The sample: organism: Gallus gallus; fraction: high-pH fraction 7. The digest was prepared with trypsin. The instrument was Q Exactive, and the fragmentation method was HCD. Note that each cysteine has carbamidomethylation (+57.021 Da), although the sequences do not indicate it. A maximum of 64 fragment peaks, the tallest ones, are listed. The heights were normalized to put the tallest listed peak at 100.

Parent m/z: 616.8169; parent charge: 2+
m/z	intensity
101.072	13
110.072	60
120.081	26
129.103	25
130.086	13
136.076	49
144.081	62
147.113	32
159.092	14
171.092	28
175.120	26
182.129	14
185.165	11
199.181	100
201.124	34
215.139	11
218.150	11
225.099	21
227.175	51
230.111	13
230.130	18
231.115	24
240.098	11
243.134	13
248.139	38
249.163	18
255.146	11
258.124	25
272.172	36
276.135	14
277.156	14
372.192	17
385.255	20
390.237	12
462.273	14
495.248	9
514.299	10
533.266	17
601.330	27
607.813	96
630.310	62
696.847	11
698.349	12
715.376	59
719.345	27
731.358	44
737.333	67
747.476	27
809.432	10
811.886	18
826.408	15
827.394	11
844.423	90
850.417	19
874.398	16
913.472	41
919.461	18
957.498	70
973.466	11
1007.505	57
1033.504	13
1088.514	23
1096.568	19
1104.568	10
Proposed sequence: QFLENSELPR (99%)
Elemental formula: C54H85N15O18
Calculated mass: 1231.6197 Da
Precursor mass error: -0.4 ppm
Share of listed intensity explained: 36%
Backbone bonds with an ion: 9 of 9
Neutral mass: 1231.619 Da
Residues whose order the peaks leave open: none
Annotation:
101.072	13	a1
110.072	60	?
120.081	26	imm(F)
129.103	25	?
130.086	13	?
136.076	49	?
144.081	62	?
147.113	32	?
159.092	14	?
171.092	28	?
175.120	26	y1
182.129	14	?
185.165	11	?
199.181	100	?
201.124	34	?
215.139	11	?
218.150	11	?
225.099	21	?
227.175	51	?
230.111	13	?
230.130	18	?
231.115	24	?
240.098	11	?
243.134	13	?
248.139	38	a2
249.163	18	?
255.146	11	y2-NH3
258.124	25	b2-H2O
272.172	36	y2
276.135	14	b2
277.156	14	?
372.192	17	b3-NH3
385.255	20	y3
390.237	12	?
462.273	14	?
495.248	9	?
514.299	10	y4
533.266	17	?
601.330	27	y5
607.813	96	prec-H2O++
630.310	62	?
696.847	11	?
698.349	12	y6-NH3
715.376	59	y6
719.345	27	b6
731.358	44	?
737.333	67	?
747.476	27	?
809.432	10	?
811.886	18	?
826.408	15	y7-H2O
827.394	11	y7-NH3
844.423	90	y7
850.417	19	?
874.398	16	?
913.472	41	?
919.461	18	?
957.498	70	y8
973.466	11	?
1007.505	57	?
1033.504	13	?
1088.514	23	?
1096.568	19	?
1104.568	10	y9